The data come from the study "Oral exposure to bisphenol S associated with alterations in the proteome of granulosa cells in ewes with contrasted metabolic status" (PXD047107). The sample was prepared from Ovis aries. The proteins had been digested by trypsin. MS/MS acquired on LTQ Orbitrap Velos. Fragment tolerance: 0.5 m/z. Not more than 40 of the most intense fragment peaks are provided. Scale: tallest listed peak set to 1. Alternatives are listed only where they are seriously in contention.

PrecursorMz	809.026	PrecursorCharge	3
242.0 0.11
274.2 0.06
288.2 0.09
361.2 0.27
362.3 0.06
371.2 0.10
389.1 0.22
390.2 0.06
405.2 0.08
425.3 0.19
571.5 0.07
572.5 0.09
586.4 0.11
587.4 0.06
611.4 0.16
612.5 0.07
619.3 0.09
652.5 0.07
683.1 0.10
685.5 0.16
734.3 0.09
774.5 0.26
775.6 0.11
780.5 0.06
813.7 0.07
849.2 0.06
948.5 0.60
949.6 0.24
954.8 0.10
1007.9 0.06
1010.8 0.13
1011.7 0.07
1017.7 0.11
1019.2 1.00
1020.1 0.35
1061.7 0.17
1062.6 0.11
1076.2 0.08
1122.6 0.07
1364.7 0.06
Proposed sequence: SPGFPNEYDDNQIC(pam)YWHIR
Conf.: 90%
Molecular formula: C109H149N29O33S
Calculated monoisotopic mass: 2424.0593 Da
Share of listed intensity explained: 68%
Bonds covered: 10 of 18
Order not fixed by the main ion series: S1-G3, P5-E7, Y8-D10, N11-Q12, I18-R19
Interpreted peaks:
242.0 0.11 [b3]
274.2 0.06 [?]
288.2 0.09 [y2]
361.2 0.27 [a4]
362.3 0.06 [?]
371.2 0.10 [b4-H2O]
389.1 0.22 [b4]
390.2 0.06 [b4 isotope]
405.2 0.08 [?]
425.3 0.19 [y3]
571.5 0.07 [?]
572.5 0.09 [?]
586.4 0.11 [?]
587.4 0.06 [?]
611.4 0.16 [y4]
612.5 0.07 [y4 isotope]
619.3 0.09 [?]
652.5 0.07 [y9 2+]
683.1 0.10 [b12 2+]
685.5 0.16 [?]
734.3 0.09 [?]
774.5 0.26 [y5]
775.6 0.11 [y5 isotope]
780.5 0.06 [?]
813.7 0.07 [?]
849.2 0.06 [y12 2+]
948.5 0.60 [y6]
949.6 0.24 [y6 isotope]
954.8 0.10 [?]
1007.9 0.06 [?]
1010.8 0.13 [?]
1011.7 0.07 [?]
1017.7 0.11 [?]
1019.2 1.00 [y15 2+]
1020.1 0.35 [?]
1061.7 0.17 [y7]
1062.6 0.11 [y7 isotope]
1076.2 0.08 [?]
1122.6 0.07 [b10]
1364.7 0.06 [b12]